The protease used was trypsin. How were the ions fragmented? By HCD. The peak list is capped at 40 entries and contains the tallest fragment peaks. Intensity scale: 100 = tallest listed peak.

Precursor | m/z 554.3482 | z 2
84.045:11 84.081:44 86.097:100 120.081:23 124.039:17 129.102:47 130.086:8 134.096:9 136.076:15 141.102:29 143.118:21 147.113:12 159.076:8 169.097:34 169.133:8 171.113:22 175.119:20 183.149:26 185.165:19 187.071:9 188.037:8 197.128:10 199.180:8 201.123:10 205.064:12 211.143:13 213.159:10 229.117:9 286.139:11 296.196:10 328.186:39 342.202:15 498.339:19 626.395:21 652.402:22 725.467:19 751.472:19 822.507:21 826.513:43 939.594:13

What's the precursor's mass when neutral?
Computed: 1106.682 Da. Method: (m/z − 1.00728) × 2.

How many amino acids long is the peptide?
It contains 10 residues.

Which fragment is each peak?
84.045 imm Q-NH3
86.097 imm L/I
141.102 a2
169.097 b2
175.119 y1
498.339 y4
626.395 y5
725.467 y6
826.513 y7
939.594 y8

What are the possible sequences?
#1 APITVQPLLR (firm)

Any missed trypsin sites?
None were missed.

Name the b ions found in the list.
b2.

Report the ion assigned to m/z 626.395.
m/z 626.395 = y5; the last 5 residues (QPLLR), charge 1+.

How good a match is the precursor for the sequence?
Computed m/z 554.3479, giving +0.6 ppm error.